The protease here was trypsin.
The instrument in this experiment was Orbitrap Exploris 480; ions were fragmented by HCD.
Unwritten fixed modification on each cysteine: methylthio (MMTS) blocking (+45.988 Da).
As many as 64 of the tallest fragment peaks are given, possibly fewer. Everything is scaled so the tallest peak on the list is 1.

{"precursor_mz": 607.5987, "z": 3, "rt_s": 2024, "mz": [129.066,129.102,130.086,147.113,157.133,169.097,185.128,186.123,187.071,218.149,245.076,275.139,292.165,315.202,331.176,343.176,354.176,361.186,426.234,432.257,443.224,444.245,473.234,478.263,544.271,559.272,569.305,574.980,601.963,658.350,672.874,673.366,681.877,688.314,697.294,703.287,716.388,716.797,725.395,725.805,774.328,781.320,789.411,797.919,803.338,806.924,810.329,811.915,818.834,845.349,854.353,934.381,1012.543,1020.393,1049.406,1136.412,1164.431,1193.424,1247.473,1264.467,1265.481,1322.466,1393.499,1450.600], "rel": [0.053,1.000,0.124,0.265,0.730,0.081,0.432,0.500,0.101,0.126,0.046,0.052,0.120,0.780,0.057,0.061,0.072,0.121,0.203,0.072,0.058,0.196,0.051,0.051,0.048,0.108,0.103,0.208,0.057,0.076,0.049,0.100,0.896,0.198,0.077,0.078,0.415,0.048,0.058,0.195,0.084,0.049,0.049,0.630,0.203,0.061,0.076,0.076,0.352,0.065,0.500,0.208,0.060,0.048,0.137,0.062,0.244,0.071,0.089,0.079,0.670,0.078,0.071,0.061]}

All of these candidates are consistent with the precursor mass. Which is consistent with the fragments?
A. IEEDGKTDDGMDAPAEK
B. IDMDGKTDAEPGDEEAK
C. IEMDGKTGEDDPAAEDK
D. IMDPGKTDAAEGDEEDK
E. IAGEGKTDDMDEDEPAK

The peptide is IAGEGKTDDMDEDEPAK (E). Counting the matched b and y ions gives 3 for A, 3 for B, 2 for C, 2 for D and 17 for E.

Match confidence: 0.99
Peak labels:
- AG internal, 129.07
- y(1)-H2O, 129.10
- y(1)-NH3, 130.09
- y(1), 147.11
- a(2), 157.13
- PA internal, 169.10
- b(2), 185.13
- GK internal, 186.12
- GE internal, 187.07
- y(2), 218.15
- DE internal, 245.08
- y(3), 315.20
- y(4)-H2O, 426.23
- y(4), 444.25
- y(5), 559.27
- y(6), 688.31
- y(12)++, 697.29
- y(13)-H2O++, 716.80
- y(13)++, 725.81
- y(14)-H2O++, 781.32
- y(7), 803.34
- y(15)++, 818.83
- y(16)-H2O++, 845.35
- y(16)++, 854.35
- y(8), 934.38
- y(9), 1049.41
- y(10), 1164.43
- y(11)-H2O, 1247.47
- y(11), 1265.48
- y(13), 1450.60